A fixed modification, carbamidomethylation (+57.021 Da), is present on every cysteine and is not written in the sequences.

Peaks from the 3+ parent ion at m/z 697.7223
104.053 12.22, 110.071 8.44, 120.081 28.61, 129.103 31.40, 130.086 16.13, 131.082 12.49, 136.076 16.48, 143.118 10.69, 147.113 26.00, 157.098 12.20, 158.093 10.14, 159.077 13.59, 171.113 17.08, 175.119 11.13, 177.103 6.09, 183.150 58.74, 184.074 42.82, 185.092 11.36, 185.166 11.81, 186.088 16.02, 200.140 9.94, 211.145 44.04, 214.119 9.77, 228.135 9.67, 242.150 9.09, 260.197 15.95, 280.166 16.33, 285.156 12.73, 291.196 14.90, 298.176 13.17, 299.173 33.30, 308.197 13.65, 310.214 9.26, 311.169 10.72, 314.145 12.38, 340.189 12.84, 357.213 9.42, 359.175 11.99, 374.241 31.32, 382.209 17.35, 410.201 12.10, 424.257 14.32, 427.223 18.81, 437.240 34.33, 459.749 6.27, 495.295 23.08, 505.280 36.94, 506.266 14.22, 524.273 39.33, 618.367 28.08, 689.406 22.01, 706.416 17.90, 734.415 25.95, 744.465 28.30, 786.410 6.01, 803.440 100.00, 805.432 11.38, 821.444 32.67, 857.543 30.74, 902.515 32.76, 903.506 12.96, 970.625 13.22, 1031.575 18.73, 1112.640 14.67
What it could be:
#1 GTPPLESPLSPLVNALMNLK (very strong, 99%)
Modified residues: none | Formula: C94H159N23O28S | Theoretical neutral mass: 2090.1446 Da | Explained intensity: 52% | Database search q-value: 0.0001 | Source protein: RIC8 (ric8, Q7SD74) | Position in protein: 222-241 | Organism: Neurospora crassa | Measured neutral mass: 2090.145 Da | Order not fixed by the main ion series: G1-T2, P3-S10, P11-L12
Peak identities: 803.44 is y7 | 524.27 is internal-PPLES | 505.28 is y4 | 437.24 is internal-PPLE | 299.17 is internal-NAL | 902.52 is y8 | 129.10 is y1-H2O | 374.24 is y3 | 618.37 is y5 | 147.11 is y1 | 495.30 is internal-PLVNA | 689.41 is y6 | 427.22 is internal-PLES | 280.17 is internal-SPL-H2O | 130.09 is y1-NH3 | 260.20 is y2 | 1112.64 is y10 | 424.26 is internal-PLVN | 308.20 is internal-PPL | 159.08 is b2 | 298.18 is internal-SPL | 340.19 is internal-PLE | 285.16 is internal-VNA | 131.08 is a2 | 104.05 is Imm-M | 359.18 is internal-LMN | 228.14 is a3 | 357.21 is y3-NH3 | 310.21 is internal-PLV | 786.41 is y7-NH3

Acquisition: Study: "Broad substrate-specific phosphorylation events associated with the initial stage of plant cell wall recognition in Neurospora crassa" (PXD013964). The biological source of the sample is Neurospora crassa. Conditions of this sample: strain: FGSC 2489; genotype: wild type; medium: Vogel's salts, pre-grown on 2% sucrose; treatment: D-xylose; dose: 2 mM; time: 2 minute. Proteins were cut into peptides with trypsin. Source instrument: Q Exactive.